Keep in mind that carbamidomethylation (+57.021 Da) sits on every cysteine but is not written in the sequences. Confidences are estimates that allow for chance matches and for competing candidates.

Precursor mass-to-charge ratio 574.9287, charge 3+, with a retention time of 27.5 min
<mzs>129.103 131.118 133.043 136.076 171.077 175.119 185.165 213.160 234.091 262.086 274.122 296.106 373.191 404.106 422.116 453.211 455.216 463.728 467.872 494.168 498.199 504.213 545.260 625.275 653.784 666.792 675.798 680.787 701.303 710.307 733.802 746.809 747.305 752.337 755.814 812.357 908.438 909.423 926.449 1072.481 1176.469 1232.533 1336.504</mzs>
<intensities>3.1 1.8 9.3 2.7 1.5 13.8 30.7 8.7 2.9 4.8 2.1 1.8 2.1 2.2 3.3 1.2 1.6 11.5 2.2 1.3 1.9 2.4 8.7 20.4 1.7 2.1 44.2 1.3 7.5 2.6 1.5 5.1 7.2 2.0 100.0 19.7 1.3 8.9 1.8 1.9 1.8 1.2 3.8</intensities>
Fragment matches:
175.12 y1+
453.21 y3+
926.45 y7+
463.73 y7++
545.26 y8++
625.28 y9++
675.80 y10++
755.81 y11++
504.21 y11+++
812.36 y12++
213.16 b2+
373.19 b3+
908.44 y7-H2O+
909.42 y7-NH3+
455.22 y7-NH3++
1072.48 y8-NH3+
666.79 y10-H2O++
746.81 y11-H2O++
747.31 y11-NH3++
185.17 a2+
234.09 int. CT-CO
262.09 int. CT
274.12 int. LC
404.11 int. CTC-H2O
422.12 int. CTC
752.34 int. PGYRYD
133.04 Imm-C(cam)
136.08 Imm-Y
Candidate: VLCTCYPGYRYDR, 99%
Modified residues: only the fixed ones
Chemical formula: C75H111N21O22S2
Calculated monoisotopic mass: 1721.7654 Da
Precursor mass error: -0.7 ppm
Share of listed intensity explained: 90%

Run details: Pools of synthetic human tryptic peptides analysed by 1 h LC-MS/MS on an Orbitrap Fusion ETD with multiple fragmentation schemes (three HCD scans, or two ion trap plus two HCD scans). Recorded for this sample: run type: standard. How were the ions fragmented? By HCD. These are synthetic peptides, not a digest.